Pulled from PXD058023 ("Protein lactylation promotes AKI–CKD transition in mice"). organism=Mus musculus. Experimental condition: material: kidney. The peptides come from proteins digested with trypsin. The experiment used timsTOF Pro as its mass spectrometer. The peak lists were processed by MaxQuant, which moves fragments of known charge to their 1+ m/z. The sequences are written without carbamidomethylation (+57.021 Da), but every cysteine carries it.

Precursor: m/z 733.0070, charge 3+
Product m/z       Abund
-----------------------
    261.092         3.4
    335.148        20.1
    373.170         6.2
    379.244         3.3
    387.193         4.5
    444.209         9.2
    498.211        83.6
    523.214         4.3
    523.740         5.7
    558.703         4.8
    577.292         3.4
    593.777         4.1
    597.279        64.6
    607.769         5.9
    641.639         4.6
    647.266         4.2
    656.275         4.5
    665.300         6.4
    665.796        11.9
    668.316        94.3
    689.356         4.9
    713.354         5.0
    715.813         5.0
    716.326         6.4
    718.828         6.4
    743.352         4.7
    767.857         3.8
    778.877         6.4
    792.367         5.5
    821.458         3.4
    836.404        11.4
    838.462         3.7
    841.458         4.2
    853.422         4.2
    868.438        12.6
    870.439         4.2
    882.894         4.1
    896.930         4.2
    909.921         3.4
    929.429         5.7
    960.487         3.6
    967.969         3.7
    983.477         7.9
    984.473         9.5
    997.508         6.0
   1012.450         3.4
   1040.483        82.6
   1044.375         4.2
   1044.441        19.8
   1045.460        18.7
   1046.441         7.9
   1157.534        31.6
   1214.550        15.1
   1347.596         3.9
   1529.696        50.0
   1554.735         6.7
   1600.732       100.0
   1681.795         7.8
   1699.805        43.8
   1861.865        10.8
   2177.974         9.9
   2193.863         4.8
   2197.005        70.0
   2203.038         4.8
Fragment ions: 335.148 = y2, 498.211 = y3, 597.279 = y4, 668.316 = y5, 868.438 = y6, 983.477 = y7, 1040.483 = y8, 577.292 = y9^2+, 929.429 = b8, 1044.441 = b9, 1157.534 = b10, 1214.550 = b11, 607.769 = b11^2+, 665.300 = b12^2+, 1529.696 = b13, 1600.732 = b14, 1699.805 = b15, 656.275 = b12-H2O^2+, 792.367 = b14-NH3^2+, 1681.795 = b15-H2O, 2197.005 = parent, 261.092 = ME internal, 373.170 = GDK(+72.02) internal, 444.209 = GDK(+72.02)A internal, 984.473 = y7 isotope
Best hit: VVHAFDMEDLGDK(+72.02)AVYCR
Match probability: 0.90
Mods: lactylation on K13; Chemical formula: C95H145N25O31S2; Calculated mass: 2195.9980 Da; Precursor mass error: +0.5 ppm; Share of listed intensity explained: 78%; Backbone bonds with an ion: 9 of 17; From protein: CDGSH iron-sulfur domain-containing protein 1 (Cisd1, Q91WS0); Protein's organism: Mus musculus; Measured neutral mass: 2195.999 Da; Order not shown by the fragments: V1-E8, C17-R18